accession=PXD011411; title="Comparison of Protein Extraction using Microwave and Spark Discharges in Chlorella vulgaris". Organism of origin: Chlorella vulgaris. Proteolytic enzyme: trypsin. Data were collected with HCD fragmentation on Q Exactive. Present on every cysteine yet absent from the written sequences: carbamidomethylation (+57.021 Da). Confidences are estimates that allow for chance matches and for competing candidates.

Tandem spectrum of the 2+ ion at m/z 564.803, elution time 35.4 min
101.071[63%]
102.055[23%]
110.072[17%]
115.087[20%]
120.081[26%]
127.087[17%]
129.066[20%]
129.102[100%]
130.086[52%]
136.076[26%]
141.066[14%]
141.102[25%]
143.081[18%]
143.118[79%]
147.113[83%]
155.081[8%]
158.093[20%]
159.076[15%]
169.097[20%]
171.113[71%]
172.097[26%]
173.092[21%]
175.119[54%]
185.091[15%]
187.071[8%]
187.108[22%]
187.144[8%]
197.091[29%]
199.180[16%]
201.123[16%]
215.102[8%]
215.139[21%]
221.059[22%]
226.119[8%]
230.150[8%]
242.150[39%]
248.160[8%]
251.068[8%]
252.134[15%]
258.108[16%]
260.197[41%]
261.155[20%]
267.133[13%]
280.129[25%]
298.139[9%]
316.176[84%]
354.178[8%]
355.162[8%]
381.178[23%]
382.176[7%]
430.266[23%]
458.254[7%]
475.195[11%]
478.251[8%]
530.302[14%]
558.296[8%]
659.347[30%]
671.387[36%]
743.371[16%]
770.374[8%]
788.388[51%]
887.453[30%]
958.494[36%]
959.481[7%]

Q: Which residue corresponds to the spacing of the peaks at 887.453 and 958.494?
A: The distance between the peaks is 71.041, which fits the residue mass of alanine (A), 71.037.

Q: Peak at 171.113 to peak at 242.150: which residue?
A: The match is alanine (A): gap 71.037, residue mass 71.037.

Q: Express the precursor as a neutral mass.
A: 1127.591 Da, from (m/z − 1.00728) × 2.

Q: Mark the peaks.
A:
101.071 → immonium Q
102.055 → immonium E
143.118 → a2
158.093 → y1-NH3
171.113 → b2
175.119 → y1
242.150 → b3
530.302 → y4
659.347 → y5
770.374 → y6-H2O
788.388 → y6
887.453 → y7
958.494 → y8

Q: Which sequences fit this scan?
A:
1. VAAVEEQINR (prob. 99%)

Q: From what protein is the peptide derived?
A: Plasma membrane ATPase (D9Q98_005045, A0A9D4YWL6), residues 1222 to 1231.

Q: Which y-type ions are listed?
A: y1, y4, y5, y6, y7 and y8.

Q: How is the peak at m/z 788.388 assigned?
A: Assignment for m/z 788.388: y6, i.e. the last 6 residues (EEQINR), charge 1+.

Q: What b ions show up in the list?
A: b2 and b3.